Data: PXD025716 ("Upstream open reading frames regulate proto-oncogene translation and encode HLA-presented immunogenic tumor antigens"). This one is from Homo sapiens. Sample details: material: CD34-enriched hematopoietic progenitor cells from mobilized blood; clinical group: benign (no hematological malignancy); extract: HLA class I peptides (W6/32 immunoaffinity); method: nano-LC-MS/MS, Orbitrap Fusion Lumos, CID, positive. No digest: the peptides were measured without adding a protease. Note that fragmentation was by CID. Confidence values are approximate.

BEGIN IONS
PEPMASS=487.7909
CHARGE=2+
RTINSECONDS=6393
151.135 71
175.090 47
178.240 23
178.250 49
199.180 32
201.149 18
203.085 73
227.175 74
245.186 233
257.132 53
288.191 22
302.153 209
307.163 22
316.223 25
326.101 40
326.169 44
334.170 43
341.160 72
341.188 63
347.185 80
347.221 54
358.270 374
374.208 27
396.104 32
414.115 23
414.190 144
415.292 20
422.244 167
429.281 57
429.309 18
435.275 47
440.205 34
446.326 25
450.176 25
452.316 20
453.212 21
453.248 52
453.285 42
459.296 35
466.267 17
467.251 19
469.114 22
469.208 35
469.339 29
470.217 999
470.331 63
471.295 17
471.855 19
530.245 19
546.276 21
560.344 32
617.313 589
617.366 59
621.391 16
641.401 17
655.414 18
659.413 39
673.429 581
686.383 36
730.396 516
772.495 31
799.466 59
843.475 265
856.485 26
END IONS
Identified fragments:
* 245.186 = y2+ +LL
* 358.270 = y3+ +I
* 429.309 = y4+ +A
* 673.429 = y6+ +PF
* 772.495 = y7+ +V
* 203.085 = b2+ +AM
* 302.153 = b3+ +V
* 546.276 = b5+ +PF
* 617.313 = b6+ +A
* 730.396 = b7+ +I
* 843.475 = b8+ +L
* 227.175 = y2-H2O+
* 175.090 = a2+
Potential peptides:
  AMVPFAILL (confident, 99%)
Theoretical neutral mass: 973.5671 Da; Intensity explained: 50%; Bond coverage: 6 of 8; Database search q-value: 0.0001; Protein match: Sphingosine-1-phosphate transporter MFSD2B (MFSD2B, A6NFX1); Position in protein: 354-362; Protein's organism: Homo sapiens; Precursor neutral mass: 973.567 Da; Residues whose order the peaks leave open: A1-M2, P4-F5